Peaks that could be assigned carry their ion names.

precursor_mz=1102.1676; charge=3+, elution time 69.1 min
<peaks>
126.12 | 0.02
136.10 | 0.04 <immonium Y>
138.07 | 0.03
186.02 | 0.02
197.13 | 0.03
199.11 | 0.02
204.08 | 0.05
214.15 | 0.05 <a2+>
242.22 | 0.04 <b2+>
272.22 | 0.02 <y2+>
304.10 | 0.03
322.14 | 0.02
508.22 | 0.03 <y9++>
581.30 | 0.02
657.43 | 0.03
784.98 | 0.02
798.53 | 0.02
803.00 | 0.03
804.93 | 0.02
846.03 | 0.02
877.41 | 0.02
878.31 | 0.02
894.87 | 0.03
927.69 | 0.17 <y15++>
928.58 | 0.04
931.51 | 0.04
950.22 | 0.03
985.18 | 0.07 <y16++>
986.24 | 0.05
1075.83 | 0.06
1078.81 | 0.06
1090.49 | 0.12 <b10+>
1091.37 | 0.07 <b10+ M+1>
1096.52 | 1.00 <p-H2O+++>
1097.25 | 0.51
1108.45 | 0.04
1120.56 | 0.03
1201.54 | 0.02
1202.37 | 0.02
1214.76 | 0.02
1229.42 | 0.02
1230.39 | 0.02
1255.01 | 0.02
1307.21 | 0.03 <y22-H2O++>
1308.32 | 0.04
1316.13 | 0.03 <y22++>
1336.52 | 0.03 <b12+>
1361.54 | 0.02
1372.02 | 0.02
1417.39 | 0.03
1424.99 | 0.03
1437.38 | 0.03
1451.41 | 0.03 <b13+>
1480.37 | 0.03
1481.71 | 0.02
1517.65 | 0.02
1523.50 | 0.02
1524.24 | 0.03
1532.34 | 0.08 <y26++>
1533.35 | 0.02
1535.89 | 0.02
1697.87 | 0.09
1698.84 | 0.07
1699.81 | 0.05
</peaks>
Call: QLSESESSLEMDDERYFNEMSAQGLRPR (strong, 90%)
Formula: C136H214N40O52S2
Precursor mass error: +1.1 ppm
Cleavages seen: 7 of 27
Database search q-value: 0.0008
Precursor neutral mass: 3303.481 Da
Order taken from the database: Q1-L2, S3-E6, S7-E10, M11-D12, E14-E19, M20-R26, P27-R28

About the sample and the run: Sample source (organism): Mus musculus. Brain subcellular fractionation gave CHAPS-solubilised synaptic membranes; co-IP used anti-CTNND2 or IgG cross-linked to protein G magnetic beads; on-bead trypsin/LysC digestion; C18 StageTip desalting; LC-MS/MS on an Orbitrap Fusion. The sample: strain: Swiss; material: brain synaptic membrane fraction; time: postnatal day 15. The peptides come from proteins digested with trypsin. Run on Orbitrap Fusion, fragmented with HCD. Fragments were measured at unit resolution, so match them within 0.5 m/z.